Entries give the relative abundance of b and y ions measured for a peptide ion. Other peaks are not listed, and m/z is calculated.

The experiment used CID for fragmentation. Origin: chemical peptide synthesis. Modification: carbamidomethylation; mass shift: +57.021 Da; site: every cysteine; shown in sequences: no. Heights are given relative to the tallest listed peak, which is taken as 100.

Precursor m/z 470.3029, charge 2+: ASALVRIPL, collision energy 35
mz 159.0764 abund 3 (b2)
mz 229.1547 abund 73 (y2)
mz 230.1135 abund 14 (b3)
mz 342.2387 abund 15 (y3)
mz 343.1976 abund 27 (b4)
mz 355.7498 abund 3 (y6 2+)
mz 356.2292 abund 2 (b7 2+)
mz 391.2683 abund 22 (y7 2+)
mz 404.7556 abund 28 (b8 2+)
mz 434.7844 abund 12 (y8 2+)
mz 442.2660 abund 24 (b5)
mz 498.3398 abund 33 (y4)
mz 597.4083 abund 62 (y5)
mz 598.3671 abund 33 (b6)
mz 710.4923 abund 18 (y6)
mz 711.4512 abund 100 (b7)
mz 781.5294 abund 16 (y7)

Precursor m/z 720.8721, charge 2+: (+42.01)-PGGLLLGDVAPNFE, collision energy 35
mz 254.1135 abund 8 (b3)
mz 295.1288 abund 2 (y2)
mz 367.1976 abund 22 (b4)
mz 409.1718 abund 1 (y3)
mz 480.2816 abund 41 (b5)
mz 506.2245 abund 97 (y4)
mz 577.2617 abund 50 (y5)
mz 593.3657 abund 52 (b6)
mz 650.3872 abund 18 (b7)
mz 676.3301 abund 6 (y6)
mz 765.4141 abund 13 (b8)
mz 791.3570 abund 13 (y7)
mz 848.3785 abund 61 (y8)
mz 864.4825 abund 64 (b9)
mz 935.5197 abund 100 (b10)
mz 961.4625 abund 19 (y9)
mz 1074.5466 abund 8 (y10)
mz 1146.6154 abund 1 (b12)
mz 1293.6837 abund 7 (b13)

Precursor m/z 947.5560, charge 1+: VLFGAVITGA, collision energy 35
mz 360.2282 abund 1 (b3)
mz 361.2082 abund 3 (y4)
mz 417.2496 abund 2 (b4)
mz 460.2766 abund 5 (y5)
mz 488.2867 abund 26 (b5)
mz 587.3552 abund 65 (b6)
mz 588.3351 abund 5 (y7)
mz 700.4392 abund 100 (b7)
mz 735.4036 abund 18 (y8)
mz 801.4869 abund 56 (b8)
mz 848.4876 abund 2 (y9)
mz 858.5084 abund 45 (b9)

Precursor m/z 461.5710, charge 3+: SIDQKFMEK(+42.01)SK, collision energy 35
mz 201.1234 abund 6 (b2)
mz 533.2930 abund 2 (y4)
mz 534.2813 abund 5 (y8 2+)
mz 591.7948 abund 100 (y9 2+)

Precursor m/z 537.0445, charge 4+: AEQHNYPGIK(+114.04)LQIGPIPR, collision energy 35
mz 175.1190 abund 2 (y1)
mz 201.0870 abund 2 (b2)
mz 241.6579 abund 16 (y4 2+)
mz 270.1686 abund 17 (y5 2+)
mz 272.1717 abund 13 (y2)
mz 326.7107 abund 9 (y6 2+)
mz 372.1590 abund 17 (b6 2+)
mz 385.2558 abund 5 (y3)
mz 390.7400 abund 1 (y7 2+)
mz 420.6854 abund 12 (b7 2+)
mz 447.2820 abund 5 (y8 2+)
mz 449.1961 abund 6 (b8 2+)
mz 455.9019 abund 4 (b11 3+)
mz 466.2045 abund 1 (b4)
mz 468.2892 abund 24 (y12 3+)
mz 482.3085 abund 97 (y4)
mz 498.5880 abund 42 (b12 3+)
mz 505.7382 abund 15 (b9 2+)
mz 522.6436 abund 7 (y13 3+)
mz 555.2899 abund 100 (b14 3+)
mz 568.3510 abund 12 (y9 2+)
mz 580.2474 abund 2 (b5)
mz 587.6408 abund 1 (b15 3+)
mz 606.3442 abund 2 (y15 3+)
mz 624.8929 abund 3 (y10 2+)
mz 625.3355 abund 5 (b16 3+)
mz 626.8071 abund 5 (b10 2+)
mz 649.0304 abund 8 (y16 3+)
mz 652.4141 abund 16 (y6)
mz 653.4037 abund 19 (y11 2+)
mz 683.3491 abund 5 (b11 2+)
mz 692.0446 abund 6 (y17 3+)
mz 701.9301 abund 19 (y12 2+)
mz 743.3107 abund 25 (b6)
mz 747.3784 abund 30 (b12 2+)
mz 803.9205 abund 12 (b13 2+)
mz 832.4312 abund 9 (b14 2+)
mz 897.3849 abund 2 (b8)
mz 1010.4690 abund 8 (b9)

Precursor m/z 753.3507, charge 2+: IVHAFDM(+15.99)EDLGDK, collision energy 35
mz 319.1612 abund 3 (y3)
mz 350.2187 abund 10 (b3)
mz 421.2558 abund 8 (b4)
mz 432.2453 abund 10 (y4)
mz 537.7317 abund 1 (b9 2+)
mz 547.2722 abund 3 (y5)
mz 568.3242 abund 5 (b5)
mz 622.7844 abund 1 (b11 2+)
mz 647.2744 abund 100 (y11 2+)
mz 676.3148 abund 3 (y6)
mz 680.2979 abund 2 (b12 2+)
mz 683.3511 abund 7 (b6)
mz 696.8087 abund 9 (y12 2+)
mz 823.3502 abund 9 (y7)
mz 830.3865 abund 2 (b7)
mz 938.3771 abund 11 (y8)
mz 959.4291 abund 3 (b8)
mz 1074.4561 abund 12 (b9)
mz 1085.4456 abund 24 (y9)
mz 1156.4827 abund 23 (y10)
mz 1187.5402 abund 5 (b10)
mz 1244.5616 abund 1 (b11)
mz 1293.5416 abund 4 (y11)
mz 1359.5885 abund 3 (b12)

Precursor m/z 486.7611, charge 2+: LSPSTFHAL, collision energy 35
mz 201.1234 abund 8 (b2)
mz 386.7030 abund 100 (y7 2+)
mz 421.2138 abund 2 (b8 2+)
mz 430.2191 abund 6 (y8 2+)
mz 588.3140 abund 1 (y5)
mz 675.3461 abund 1 (y6)
mz 772.3988 abund 21 (y7)

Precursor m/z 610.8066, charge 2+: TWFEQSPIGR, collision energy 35
mz 232.1404 abund 6 (y2)
mz 288.1343 abund 38 (b2)
mz 345.2245 abund 1 (y3)
mz 435.2027 abund 9 (b3)
mz 442.2773 abund 31 (y4)
mz 467.2431 abund 7 (y8 2+)
mz 529.3093 abund 32 (y5)
mz 560.2827 abund 4 (y9 2+)
mz 564.2453 abund 10 (b4)
mz 657.3679 abund 21 (y6)
mz 692.3038 abund 10 (b5)
mz 779.3359 abund 13 (b6)
mz 786.4105 abund 29 (y7)
mz 933.4789 abund 100 (y8)
mz 989.4727 abund 6 (b8)
mz 1046.4941 abund 2 (b9)

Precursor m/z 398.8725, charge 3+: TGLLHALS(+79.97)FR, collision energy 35
mz 159.0764 abund 17 (b2)
mz 175.1190 abund 5 (y1)
mz 245.0965 abund 1 (y3 2+)
mz 261.6554 abund 14 (b5 2+)
mz 272.1605 abund 9 (b3)
mz 297.1739 abund 3 (b6 2+)
mz 301.6385 abund 7 (y4 2+)
mz 322.1874 abund 14 (y2)
mz 337.1571 abund 8 (y5 2+)
mz 353.7159 abund 5 (b7 2+)
mz 385.2445 abund 2 (b4)
mz 405.6866 abund 5 (y6 2+)
mz 437.2151 abund 1 (b8 2+)
mz 462.2286 abund 51 (y7 2+)
mz 489.1857 abund 5 (y3)
mz 510.7493 abund 2 (b9 2+)
mz 518.7706 abund 87 (y8 2+)
mz 522.3035 abund 4 (b5)
mz 547.2814 abund 100 (y9 2+)
mz 593.3406 abund 1 (b6)
mz 602.2698 abund 3 (y4)
mz 673.3069 abund 4 (y5)
mz 706.4246 abund 1 (b7)

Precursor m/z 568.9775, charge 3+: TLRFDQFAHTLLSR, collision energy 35
mz 175.1190 abund 6 (y1)
mz 215.1390 abund 2 (b2)
mz 244.6632 abund 3 (y4 2+)
mz 262.1510 abund 6 (y2)
mz 295.1870 abund 2 (y5 2+)
mz 317.1714 abund 1 (b5 2+)
mz 363.7165 abund 34 (y6 2+)
mz 371.2401 abund 4 (b3)
mz 375.2350 abund 16 (y3)
mz 381.2007 abund 5 (b6 2+)
mz 399.2350 abund 7 (y7 2+)
mz 454.7349 abund 11 (b7 2+)
mz 472.7693 abund 15 (y8 2+)
mz 488.3191 abund 51 (y4)
mz 490.2534 abund 16 (b8 2+)
mz 518.3085 abund 15 (b4)
mz 536.7985 abund 33 (y9 2+)
mz 558.7829 abund 20 (b9 2+)
mz 589.3668 abund 100 (y5)
mz 594.3120 abund 2 (y10 2+)
mz 609.3067 abund 24 (b10 2+)
mz 633.3355 abund 77 (b5)
mz 665.8488 abund 8 (b11 2+)
mz 667.8462 abund 6 (y11 2+)
mz 722.3908 abund 11 (b12 2+)
mz 726.4257 abund 63 (y6)
mz 745.8968 abund 4 (y12 2+)
mz 761.3940 abund 31 (b6)
mz 765.9068 abund 6 (b13 2+)
mz 797.4628 abund 24 (y7)
mz 908.4625 abund 24 (b7)
mz 944.5312 abund 3 (y8)
mz 979.4996 abund 58 (b8)